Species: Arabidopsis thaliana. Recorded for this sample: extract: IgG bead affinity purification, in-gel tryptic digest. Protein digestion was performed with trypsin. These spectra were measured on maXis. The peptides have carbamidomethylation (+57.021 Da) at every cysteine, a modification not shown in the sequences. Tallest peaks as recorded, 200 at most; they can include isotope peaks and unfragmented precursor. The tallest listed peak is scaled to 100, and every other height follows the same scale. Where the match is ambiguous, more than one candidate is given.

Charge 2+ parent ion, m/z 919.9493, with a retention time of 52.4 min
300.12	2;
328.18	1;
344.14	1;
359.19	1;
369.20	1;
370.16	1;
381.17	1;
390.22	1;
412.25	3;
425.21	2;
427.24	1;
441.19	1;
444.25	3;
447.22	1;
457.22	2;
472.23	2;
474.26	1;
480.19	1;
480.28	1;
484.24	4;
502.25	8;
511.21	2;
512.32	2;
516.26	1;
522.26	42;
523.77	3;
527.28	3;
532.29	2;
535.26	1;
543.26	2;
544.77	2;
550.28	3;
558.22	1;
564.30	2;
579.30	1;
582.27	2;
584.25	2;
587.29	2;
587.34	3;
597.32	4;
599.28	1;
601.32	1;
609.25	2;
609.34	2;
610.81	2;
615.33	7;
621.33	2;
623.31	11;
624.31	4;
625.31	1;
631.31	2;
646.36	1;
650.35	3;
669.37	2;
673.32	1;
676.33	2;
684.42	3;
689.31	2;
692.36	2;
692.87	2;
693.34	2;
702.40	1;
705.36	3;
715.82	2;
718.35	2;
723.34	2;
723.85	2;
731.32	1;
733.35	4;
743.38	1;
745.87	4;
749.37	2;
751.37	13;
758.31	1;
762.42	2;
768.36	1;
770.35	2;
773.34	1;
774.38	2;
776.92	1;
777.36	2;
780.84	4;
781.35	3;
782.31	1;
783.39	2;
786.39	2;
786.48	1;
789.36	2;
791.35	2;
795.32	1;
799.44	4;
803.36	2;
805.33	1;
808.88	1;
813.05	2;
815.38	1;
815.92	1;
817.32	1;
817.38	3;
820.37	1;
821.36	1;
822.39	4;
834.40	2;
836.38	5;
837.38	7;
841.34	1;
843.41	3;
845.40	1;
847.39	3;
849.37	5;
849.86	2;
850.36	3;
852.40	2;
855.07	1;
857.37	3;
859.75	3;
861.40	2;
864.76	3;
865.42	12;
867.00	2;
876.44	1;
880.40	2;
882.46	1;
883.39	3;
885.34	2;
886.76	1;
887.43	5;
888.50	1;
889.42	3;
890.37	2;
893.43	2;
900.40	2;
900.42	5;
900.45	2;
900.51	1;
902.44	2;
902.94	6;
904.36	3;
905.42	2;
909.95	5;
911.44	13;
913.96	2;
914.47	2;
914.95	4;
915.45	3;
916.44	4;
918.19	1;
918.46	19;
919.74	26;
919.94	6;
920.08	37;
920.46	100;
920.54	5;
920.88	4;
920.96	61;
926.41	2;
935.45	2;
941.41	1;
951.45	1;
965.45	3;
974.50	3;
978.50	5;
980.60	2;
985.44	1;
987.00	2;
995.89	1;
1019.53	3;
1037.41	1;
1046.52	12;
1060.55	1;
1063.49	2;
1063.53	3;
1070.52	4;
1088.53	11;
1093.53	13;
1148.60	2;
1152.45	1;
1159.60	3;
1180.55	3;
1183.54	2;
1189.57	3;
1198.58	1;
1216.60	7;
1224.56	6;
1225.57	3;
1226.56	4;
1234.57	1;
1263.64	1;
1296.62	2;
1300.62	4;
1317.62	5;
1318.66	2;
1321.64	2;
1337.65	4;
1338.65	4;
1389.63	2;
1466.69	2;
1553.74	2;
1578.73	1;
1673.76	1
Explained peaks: 522.26 y4+, 1093.53 y9+, 911.44 parent-NH3++, 751.37 y6+, 865.42 y7+, 1088.53 b10+, 623.31 y5+, 502.25 b5+, 615.33 b6+, 1216.60 b11+, 919.94 parent++, 1224.56 y10+, 978.50 y8+, 1317.62 b12+, 597.32 b6-H2O+, 1300.62 b12-NH3+, 624.31 y5+ isotope, 484.24 b5-H2O+, 733.35 y6-H2O+, 1337.65 y11+, 1338.65 y11+ isotope, 1226.56 y10+ 2nd isotope, 1070.52 b10-H2O+, 974.50 b9+, 587.34 a6+, 843.41 b8-H2O+, 1225.57 y10+ isotope, 861.40 b8+, 1553.74 y13+, 425.21 y3+, 1466.69 y12+, 777.36 y13++, 768.36 y13-H2O++, 1198.58 b11-H2O+
Suggested sequence: ATISEIMDLNQTPSYR [confident, 99%]
PTMs: none | Error: -2.2 ppm | Backbone bonds with an ion: 11 of 15 | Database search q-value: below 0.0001